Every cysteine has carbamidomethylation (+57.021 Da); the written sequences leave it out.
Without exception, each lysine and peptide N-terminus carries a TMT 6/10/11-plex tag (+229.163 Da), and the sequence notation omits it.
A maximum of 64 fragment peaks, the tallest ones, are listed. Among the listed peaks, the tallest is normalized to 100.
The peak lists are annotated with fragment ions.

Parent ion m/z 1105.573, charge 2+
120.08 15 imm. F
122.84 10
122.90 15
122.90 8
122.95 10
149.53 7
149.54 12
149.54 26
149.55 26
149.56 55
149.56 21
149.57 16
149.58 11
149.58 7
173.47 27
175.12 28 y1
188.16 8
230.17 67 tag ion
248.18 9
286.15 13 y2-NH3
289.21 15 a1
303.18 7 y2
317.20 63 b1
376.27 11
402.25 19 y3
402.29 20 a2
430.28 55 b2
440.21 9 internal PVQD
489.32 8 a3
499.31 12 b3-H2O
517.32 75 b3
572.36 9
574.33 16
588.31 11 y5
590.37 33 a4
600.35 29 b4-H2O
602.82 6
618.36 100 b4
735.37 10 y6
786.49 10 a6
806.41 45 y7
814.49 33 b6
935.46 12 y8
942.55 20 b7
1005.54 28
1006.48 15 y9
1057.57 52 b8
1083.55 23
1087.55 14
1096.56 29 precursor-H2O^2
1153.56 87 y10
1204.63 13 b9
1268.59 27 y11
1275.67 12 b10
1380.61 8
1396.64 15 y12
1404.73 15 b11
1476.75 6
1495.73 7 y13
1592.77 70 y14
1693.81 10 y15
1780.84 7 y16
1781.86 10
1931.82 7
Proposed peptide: SLSTPVQDFAEAFGEVQR
Conf.: probable, 90%
Mods: only the fixed ones
Calculated monoisotopic mass: 2209.1218 Da
Matched intensity: 72%
Bonds covered: 16 of 17
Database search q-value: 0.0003
Protein match: Uncharacterized protein (CTHT_0057700, G0SCL9)
Residues: 229-246
Order not fixed by the main ion series: G14-E15

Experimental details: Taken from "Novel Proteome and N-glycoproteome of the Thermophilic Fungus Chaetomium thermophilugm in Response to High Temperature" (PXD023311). The sample is from Thermochaetoides thermophila. Sample details: strain: CGMCC 3.17990; material: mycelium; medium: CCM medium; time: 3 days growth; temperature: 30, 50 and 55 °C mixed in one TMT set; fraction: 1. Proteolysis was carried out with trypsin. Setup: Q Exactive Plus, HCD.